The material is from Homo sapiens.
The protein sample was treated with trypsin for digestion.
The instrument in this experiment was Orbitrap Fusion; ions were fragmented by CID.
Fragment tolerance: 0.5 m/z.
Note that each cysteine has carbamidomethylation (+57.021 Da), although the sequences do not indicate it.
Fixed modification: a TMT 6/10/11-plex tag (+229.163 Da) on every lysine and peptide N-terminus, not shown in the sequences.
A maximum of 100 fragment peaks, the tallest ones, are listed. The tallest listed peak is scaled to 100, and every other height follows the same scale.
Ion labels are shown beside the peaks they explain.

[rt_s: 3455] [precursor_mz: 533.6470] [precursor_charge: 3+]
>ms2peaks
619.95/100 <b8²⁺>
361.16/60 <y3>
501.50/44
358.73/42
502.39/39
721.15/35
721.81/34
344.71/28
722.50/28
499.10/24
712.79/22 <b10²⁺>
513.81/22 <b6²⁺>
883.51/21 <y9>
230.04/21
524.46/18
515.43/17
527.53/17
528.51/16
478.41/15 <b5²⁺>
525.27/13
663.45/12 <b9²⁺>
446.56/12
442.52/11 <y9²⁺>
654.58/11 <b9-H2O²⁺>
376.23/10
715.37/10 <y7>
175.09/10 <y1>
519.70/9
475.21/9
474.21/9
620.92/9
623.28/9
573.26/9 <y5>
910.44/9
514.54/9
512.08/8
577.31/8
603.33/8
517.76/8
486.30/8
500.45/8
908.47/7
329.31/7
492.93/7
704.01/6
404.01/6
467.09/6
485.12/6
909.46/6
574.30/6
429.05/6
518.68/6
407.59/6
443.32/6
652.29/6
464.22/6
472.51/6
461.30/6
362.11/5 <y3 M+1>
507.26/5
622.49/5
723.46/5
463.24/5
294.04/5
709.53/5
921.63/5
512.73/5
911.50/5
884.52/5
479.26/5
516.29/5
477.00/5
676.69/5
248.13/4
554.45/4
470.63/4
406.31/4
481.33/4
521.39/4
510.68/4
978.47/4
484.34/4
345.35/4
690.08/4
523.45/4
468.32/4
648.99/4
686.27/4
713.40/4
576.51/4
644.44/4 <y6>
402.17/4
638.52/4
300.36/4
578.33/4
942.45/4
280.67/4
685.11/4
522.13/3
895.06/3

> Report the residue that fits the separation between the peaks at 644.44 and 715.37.
Measured gap 70.93 versus residue mass 71.04: a match to alanine (A).

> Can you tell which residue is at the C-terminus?
It is arginine (R).

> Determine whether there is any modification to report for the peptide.
No, none to report.

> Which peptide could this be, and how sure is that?
KEPAAAPDSVR, probability 0.99

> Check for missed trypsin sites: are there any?
Count: 1. Location: after K1.

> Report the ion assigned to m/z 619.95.
At m/z 619.95: b8²⁺, corresponding to the first 8 residues (KEPAAAPD), charge 2+.

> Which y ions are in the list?
y1, y3, y5, y6, y7 and y9.

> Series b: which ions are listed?
b5, b6, b8, b9 and b10.